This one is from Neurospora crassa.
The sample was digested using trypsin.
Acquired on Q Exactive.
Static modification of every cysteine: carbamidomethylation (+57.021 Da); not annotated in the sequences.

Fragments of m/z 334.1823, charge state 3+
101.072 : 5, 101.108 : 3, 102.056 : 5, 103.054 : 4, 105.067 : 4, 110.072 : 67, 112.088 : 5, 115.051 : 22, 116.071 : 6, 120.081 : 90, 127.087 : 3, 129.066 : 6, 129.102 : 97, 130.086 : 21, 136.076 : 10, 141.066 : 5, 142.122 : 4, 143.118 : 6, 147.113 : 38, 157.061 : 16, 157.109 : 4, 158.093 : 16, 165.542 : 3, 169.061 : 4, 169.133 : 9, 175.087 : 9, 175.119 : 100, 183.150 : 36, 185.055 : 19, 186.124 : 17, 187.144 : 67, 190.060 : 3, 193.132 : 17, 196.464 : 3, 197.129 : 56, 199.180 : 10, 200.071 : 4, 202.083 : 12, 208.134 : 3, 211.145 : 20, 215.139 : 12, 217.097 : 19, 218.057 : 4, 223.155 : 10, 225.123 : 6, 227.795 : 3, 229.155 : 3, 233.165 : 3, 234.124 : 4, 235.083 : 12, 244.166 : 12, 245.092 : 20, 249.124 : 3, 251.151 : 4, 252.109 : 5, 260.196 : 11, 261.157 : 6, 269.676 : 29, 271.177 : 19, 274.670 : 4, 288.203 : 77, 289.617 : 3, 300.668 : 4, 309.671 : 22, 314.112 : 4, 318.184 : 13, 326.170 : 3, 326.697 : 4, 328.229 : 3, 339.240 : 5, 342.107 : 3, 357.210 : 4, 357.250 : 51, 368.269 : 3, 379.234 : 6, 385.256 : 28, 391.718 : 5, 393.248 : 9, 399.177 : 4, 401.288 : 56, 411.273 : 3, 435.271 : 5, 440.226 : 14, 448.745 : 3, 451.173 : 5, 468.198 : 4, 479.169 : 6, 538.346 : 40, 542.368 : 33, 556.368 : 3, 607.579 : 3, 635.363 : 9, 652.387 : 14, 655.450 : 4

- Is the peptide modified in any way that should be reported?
  None.

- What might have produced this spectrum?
  SNFNHILR (almost certain, 99%)

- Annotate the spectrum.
    175.119 y1
  288.203 y2
  401.288 y3
  538.346 y4
  269.676 y4++
  652.387 y5
  326.697 y5++
  202.083 b2
  157.109 y1-H2O
  158.093 y1-NH3
  271.177 y2-NH3
  635.363 y5-NH3
  318.184 y5-NH3++
  391.718 y6-NH3++
  448.745 y7-NH3++
  185.055 b2-NH3
  399.177 internal FNH
  110.072 imm H
  112.088 imm R-NH3
  120.081 imm F

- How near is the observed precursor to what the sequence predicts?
  Theory gives m/z 334.1823; the error is then +0.1 ppm.

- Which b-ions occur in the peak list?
  b2.

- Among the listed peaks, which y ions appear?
  y1, y2, y3, y4 and y5.